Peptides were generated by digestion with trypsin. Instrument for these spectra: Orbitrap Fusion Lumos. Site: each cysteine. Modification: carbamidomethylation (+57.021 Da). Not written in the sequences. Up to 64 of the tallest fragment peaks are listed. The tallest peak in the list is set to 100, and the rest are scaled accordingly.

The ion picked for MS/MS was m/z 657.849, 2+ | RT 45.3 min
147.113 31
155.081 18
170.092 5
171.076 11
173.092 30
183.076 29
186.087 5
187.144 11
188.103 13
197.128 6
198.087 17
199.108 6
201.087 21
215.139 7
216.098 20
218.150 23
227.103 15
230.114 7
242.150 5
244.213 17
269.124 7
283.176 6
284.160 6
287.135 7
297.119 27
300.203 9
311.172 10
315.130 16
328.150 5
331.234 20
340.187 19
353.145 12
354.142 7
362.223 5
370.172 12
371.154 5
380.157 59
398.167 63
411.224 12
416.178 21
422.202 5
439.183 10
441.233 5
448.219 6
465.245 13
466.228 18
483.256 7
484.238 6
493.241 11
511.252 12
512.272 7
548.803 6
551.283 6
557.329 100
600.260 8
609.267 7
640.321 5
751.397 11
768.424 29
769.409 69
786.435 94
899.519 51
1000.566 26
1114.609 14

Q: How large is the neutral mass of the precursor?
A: In daltons, 1313.683, from (m/z − 1.00728) × 2.

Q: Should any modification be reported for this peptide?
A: Modifications to report: none.

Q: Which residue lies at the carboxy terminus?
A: Lysine, K.

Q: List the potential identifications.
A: EANTIQTPELAK
Certainty: 0.99

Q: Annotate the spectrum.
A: 147.11 is y1, 173.09 is a2, 183.08 is b2-H2O, 186.09 is int AN, 187.14 is int TI-CO, 188.10 is int NT-CO, 197.13 is int TI-H2O, 198.09 is int NT-H2O, 199.11 is int TP, 201.09 is b2, 215.14 is int TI, 216.10 is int NT, 218.15 is y2, 227.10 is int PE, 230.11 is int QT, 242.15 is int IQ, 287.14 is a3, 297.12 is b3-H2O, 315.13 is b3, 328.15 is int TPE, 331.23 is y3, 340.19 is int PEL, 398.17 is b4-H2O, 411.22 is int PELA, 416.18 is b4, 441.23 is int TPEL, 511.25 is b5-H2O, 548.80 is y10-H2O 2+, 557.33 is y5, 768.42 is y7-H2O, 769.41 is y7-NH3, 786.44 is y7, 899.52 is y8, 1000.57 is y9, 1114.61 is y10

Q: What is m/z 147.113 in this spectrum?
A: The signal at m/z 147.113 corresponds to y1, namely the last residue (K), charge 1+.

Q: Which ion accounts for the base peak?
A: The identity of the m/z 557.329 peak is y5: the last 5 residues (PELAK), charge 1+.

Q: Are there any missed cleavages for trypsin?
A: Count: 0.

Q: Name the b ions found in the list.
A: b2, b3 and b4.